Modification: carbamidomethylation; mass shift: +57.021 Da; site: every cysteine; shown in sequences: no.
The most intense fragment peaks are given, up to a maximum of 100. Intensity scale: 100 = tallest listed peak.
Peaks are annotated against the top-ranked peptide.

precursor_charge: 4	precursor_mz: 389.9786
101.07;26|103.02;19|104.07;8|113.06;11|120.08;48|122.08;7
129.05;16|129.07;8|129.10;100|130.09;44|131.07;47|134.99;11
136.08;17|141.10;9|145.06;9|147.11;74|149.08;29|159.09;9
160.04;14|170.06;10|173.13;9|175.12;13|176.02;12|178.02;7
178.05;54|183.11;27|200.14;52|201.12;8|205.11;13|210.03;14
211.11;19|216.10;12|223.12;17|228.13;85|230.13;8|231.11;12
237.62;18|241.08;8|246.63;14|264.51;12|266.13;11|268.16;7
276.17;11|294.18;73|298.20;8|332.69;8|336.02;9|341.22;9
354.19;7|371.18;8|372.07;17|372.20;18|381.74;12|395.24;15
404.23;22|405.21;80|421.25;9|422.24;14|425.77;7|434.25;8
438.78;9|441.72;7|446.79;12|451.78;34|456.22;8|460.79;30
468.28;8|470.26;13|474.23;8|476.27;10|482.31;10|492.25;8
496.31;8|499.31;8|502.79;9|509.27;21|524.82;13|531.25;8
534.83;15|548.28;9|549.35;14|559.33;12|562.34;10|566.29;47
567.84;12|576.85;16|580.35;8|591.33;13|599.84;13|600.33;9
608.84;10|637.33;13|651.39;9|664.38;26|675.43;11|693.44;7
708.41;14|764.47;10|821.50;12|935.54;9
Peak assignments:
101.07 → imm. Q
120.08 → imm. F
129.07 → AG internal
129.10 → y_1-H2O
130.09 → y_1-NH3
145.06 → GS internal
147.11 → y_1
200.14 → a_2
211.11 → b_2-NH3
216.10 → SQ internal
228.13 → b_2
246.63 → y_4-NH3^2
276.17 → y_2-H2O
294.18 → y_2
341.22 → b_3
405.21 → y_3-NH3
422.24 → y_3
451.78 → b_8-H2O^2
460.79 → b_8^2
492.25 → y_4-NH3
496.31 → b_9^2
509.27 → y_4
524.82 → b_10^2
548.28 → y_5-H2O
559.33 → b_11-H2O^2
566.29 → y_5
599.84 → y_11-H2O^2
600.33 → y_11-NH3^2
608.84 → y_11^2
637.33 → y_6
Candidates, best first:
* INLKRPPTAGSQFK [0.99]
PTMs: none | Molecular formula: C70H117N21O19 | Error: +1.2 ppm | Matched intensity: 50% | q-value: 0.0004 | Protein: Unconventional myosin-Ib (MYO1B, O43795) | Protein positions: 562-575 | Organism: Homo sapiens | Measured neutral mass: 1555.885 Da

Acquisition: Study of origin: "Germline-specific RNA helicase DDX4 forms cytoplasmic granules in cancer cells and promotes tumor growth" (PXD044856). Species of origin: Homo sapiens. Immunoprecipitation with anti-DDX4 or control IgG; peptides separated on a 15 cm C18 nano-column with a 40 min gradient on Easy-nLC1200 coupled to Q Exactive HF, data-dependent top-10 HCD. Sample conditions: treatment: control IgG immunoprecipitation; extract: immunoprecipitate. Protease for the digest: trypsin. How were the ions fragmented? By HCD.